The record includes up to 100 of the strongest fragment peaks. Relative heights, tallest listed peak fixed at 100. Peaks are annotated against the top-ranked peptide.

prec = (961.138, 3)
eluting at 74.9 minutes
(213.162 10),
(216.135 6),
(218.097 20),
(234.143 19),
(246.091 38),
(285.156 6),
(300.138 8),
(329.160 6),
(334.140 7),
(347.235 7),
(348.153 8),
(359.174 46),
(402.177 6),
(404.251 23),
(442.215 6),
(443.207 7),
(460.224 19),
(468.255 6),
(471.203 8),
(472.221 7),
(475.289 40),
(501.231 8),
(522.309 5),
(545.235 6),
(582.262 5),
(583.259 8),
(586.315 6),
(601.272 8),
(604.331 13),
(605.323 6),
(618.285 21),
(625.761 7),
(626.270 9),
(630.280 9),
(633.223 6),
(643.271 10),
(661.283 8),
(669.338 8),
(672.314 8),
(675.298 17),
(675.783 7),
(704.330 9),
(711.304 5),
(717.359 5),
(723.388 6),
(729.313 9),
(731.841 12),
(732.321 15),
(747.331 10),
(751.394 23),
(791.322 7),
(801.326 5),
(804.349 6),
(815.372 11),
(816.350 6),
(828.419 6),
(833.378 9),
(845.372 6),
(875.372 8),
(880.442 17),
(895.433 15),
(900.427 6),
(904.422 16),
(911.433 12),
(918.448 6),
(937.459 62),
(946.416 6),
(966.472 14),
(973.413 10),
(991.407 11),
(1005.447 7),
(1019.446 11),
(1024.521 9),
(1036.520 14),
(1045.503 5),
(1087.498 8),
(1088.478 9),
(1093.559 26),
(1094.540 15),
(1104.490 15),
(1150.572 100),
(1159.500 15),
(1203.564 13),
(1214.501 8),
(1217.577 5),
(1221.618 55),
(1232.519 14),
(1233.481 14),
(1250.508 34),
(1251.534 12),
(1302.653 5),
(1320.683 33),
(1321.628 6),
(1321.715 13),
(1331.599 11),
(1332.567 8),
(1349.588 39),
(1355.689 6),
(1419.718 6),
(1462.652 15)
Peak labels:
y2	234.143
y3	347.235
y4	404.251
y5	475.289
y6	604.331
y7	751.394
y8	880.442
y9	937.459
y10	1036.520
y11	1093.559
y12	1150.572
y13	1221.618
y14	1320.683
b2	246.091
b3	359.174
b4	460.224
b6	618.285
b8	833.378
b9	904.422
b10	1019.446
b12	1250.508
b13	1349.588
b14	1462.652
y2-H2O	216.135
y6-H2O	586.315
y14-H2O	1302.653
b4-H2O	442.215
b6-NH3	601.272
b8-H2O	815.372
b8-NH3	816.350
b12-H2O	1232.519
b12-NH3	1233.481
b13-NH3	1332.567
a2	218.097
internal VAGG	285.156
internal GEF	334.140
internal FEA	348.153
Assignment: NMITGTSQADC[Carbamidomethyl]AVLVVAGGVGEFEAGISK
Reliability: high
Modifications: carbamidomethylation on C11
Explained intensity: 60%
Bond coverage: 23 of 28
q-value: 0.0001

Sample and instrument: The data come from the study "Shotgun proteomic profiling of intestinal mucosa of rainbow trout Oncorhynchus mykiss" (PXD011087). Biological source: Oncorhynchus mykiss. Digestion: trypsin. The experiment used TripleTOF 5600 as its mass spectrometer.